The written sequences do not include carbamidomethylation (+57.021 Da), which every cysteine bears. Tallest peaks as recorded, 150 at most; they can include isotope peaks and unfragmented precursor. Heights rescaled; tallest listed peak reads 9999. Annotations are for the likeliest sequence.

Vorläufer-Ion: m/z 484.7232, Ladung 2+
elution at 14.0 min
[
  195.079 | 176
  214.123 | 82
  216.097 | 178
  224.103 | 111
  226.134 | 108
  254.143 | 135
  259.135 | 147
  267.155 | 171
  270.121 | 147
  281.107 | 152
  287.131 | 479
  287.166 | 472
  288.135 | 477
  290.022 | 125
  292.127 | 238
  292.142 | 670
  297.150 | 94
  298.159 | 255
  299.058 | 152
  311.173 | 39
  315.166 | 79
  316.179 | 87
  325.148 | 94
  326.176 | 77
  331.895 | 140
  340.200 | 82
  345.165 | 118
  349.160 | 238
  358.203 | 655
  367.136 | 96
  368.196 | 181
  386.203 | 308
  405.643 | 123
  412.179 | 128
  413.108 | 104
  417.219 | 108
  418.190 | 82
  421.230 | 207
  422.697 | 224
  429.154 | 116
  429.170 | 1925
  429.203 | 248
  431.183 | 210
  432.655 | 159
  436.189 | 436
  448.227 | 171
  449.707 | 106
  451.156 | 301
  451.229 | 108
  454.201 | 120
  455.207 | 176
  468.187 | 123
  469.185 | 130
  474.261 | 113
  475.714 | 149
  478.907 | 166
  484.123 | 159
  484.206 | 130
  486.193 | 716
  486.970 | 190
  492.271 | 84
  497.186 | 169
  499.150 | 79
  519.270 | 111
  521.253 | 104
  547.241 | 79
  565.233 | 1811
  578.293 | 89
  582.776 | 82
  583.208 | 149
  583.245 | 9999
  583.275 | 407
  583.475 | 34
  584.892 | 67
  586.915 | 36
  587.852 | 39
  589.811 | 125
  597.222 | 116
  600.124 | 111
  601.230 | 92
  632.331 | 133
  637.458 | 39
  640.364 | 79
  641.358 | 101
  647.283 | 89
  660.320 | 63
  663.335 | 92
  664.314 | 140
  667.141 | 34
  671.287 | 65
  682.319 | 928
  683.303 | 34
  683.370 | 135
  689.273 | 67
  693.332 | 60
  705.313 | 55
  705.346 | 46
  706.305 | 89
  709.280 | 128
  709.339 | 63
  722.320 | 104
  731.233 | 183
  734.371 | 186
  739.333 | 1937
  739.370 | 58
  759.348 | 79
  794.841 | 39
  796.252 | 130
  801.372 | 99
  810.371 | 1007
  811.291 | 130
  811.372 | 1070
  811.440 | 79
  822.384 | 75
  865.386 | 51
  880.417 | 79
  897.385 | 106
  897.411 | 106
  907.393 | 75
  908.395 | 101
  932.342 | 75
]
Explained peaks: y4 429.170; y6 +PG 583.245; y6^2 292.127; y7 +V 682.319; y8 +G 739.333; y9 +A 810.371; y10 +S 897.411; b4 287.131; b5 +V 386.203; b9 734.371; y5-H2O 468.187; y6-H2O 565.233; y7-H2O 664.314; b5-H2O 368.196; precursor-H2O^2 475.714; int SAG 216.097; int PGH 292.142; int GVPG 311.173; int SAGV 315.166; int PGHG 349.160
Top hit: ASAGVPGHGSE [very high, 99%]
Modifications: none
Formula: C39H61N13O16
Precursor mass error: -4.2 ppm
Cleavages seen: 7 of 10
Protein match: Type-5 uracil-DNA glycosylase (CCNA_01618, A0A0H3C7W0)
Location: 171-181
Organism: Caulobacter vibrioides
Measured neutral mass: 967.432 Da
Stretches of unproven order: P6-G7, H8-G9, S10-E11

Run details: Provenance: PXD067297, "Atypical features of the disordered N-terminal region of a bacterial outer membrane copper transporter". Sample species: Caulobacter vibrioides NA1000. Sample details: strain: NA1000; medium: PYE. Digestion of the proteins employed trypsin. Instrument used: timsTOF Pro.